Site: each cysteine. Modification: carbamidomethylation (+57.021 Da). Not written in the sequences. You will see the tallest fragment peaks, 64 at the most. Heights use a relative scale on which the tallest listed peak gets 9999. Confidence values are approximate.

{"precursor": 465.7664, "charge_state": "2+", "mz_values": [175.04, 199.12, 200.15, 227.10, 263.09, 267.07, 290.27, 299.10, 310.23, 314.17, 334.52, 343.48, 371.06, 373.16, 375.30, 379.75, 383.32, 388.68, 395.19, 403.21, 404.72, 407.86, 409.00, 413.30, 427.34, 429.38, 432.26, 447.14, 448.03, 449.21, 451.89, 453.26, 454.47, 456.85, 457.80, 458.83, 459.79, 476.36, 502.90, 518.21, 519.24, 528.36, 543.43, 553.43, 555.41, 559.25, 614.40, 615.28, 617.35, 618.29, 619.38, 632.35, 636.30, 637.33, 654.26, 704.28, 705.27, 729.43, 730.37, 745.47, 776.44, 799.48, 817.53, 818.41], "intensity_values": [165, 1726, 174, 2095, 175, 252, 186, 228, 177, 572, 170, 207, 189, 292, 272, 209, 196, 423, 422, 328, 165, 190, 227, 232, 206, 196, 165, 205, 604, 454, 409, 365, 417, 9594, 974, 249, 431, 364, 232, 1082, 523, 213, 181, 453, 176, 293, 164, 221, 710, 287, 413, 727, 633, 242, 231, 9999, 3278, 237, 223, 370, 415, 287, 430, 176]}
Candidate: ILSVDLDR
Assignment confidence: confident, 99%
Formula: C40H71N11O14 | Calculated mass: 929.5182 Da | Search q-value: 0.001 | Organism: Ceratopteris richardii | Order taken from the database: L6-D7
Ion assignments:
y6 704.28
p-H2O 2+ 456.85
y6 M+1 705.27
b2 227.10
a2 199.12
y4 518.21
y5 617.35
b3 314.17
b4-H2O 395.19
y3 403.21
y5 M+1 618.29
y7-H2O 799.48
b4 413.30
b5 528.36
y1 175.04

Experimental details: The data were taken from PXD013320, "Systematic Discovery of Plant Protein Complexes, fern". Sample origin: Ceratopteris richardii. Digestion of the proteins employed trypsin. Note that the instrument was Orbitrap Fusion. Low-resolution MS/MS; allow 0.5 m/z on fragment masses.